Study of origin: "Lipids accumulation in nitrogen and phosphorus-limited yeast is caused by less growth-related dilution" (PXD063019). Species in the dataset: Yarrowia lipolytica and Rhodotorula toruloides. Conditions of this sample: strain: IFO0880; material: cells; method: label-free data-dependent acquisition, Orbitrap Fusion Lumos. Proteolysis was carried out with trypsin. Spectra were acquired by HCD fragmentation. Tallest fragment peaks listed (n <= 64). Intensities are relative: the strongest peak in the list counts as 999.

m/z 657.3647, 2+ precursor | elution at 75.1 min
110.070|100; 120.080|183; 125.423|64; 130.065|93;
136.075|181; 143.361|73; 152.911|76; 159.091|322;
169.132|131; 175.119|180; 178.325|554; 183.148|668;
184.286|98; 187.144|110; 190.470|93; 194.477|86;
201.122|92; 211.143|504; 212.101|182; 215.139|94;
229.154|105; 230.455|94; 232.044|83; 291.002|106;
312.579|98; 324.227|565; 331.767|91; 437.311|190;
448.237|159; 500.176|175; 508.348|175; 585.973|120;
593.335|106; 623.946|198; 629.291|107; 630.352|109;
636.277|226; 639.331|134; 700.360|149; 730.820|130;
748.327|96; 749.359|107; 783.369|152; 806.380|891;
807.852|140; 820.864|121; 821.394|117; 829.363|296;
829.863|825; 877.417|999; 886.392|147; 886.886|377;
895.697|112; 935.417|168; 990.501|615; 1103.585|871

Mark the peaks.
m/z 175.119: y1
m/z 183.148: a2
m/z 211.143: b2
m/z 324.227: b3
m/z 437.311: b4
m/z 508.348: b5
m/z 636.277: y5
m/z 749.359: y6
m/z 806.380: y7
m/z 877.417: y8
m/z 990.501: y9
m/z 1103.585: y10

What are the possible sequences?
PILLAGLESMNR
Conf.: 99%

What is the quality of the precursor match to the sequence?
Referenced to the computed m/z of 657.3659, the error is -1.9 ppm.